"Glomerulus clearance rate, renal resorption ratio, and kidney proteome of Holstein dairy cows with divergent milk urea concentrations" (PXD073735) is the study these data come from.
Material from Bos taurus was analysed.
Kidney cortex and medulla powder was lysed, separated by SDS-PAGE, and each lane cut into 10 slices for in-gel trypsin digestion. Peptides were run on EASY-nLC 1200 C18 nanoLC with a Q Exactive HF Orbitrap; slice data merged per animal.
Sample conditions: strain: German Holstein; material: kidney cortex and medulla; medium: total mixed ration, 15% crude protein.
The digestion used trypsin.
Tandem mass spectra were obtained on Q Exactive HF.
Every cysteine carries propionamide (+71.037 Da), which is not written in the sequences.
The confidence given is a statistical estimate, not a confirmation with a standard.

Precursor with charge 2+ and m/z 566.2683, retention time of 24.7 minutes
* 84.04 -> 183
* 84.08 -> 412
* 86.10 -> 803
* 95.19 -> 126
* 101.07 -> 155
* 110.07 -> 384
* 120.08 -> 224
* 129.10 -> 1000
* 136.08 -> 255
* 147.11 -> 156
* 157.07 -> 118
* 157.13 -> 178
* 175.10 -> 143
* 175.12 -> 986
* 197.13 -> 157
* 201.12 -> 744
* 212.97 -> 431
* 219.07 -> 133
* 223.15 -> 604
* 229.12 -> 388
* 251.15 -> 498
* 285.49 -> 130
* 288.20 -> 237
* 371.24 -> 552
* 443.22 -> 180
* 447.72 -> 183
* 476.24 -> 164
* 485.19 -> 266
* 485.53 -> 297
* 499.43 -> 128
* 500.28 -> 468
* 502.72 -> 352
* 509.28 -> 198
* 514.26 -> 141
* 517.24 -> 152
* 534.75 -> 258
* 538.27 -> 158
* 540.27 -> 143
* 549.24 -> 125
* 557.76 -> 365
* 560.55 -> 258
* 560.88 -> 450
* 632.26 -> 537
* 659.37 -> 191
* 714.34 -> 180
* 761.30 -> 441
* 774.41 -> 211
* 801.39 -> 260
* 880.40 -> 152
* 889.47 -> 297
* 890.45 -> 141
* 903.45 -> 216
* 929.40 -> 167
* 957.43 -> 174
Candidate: CRWDEPVR
Estimated probability: 90%
Mods: only the fixed ones
Elemental formula: C48H74N16O14S
Error: -6.2 ppm
Share of listed intensity explained: 25%
Backbone bonds with an ion: 5 of 7
Marked peaks:
84.04 immonium E-18
175.12 y1
371.24 y3
500.28 y4
517.24 b3
557.76 precursor-17^2+
632.26 b4
761.30 b5
801.39 y6
957.43 b7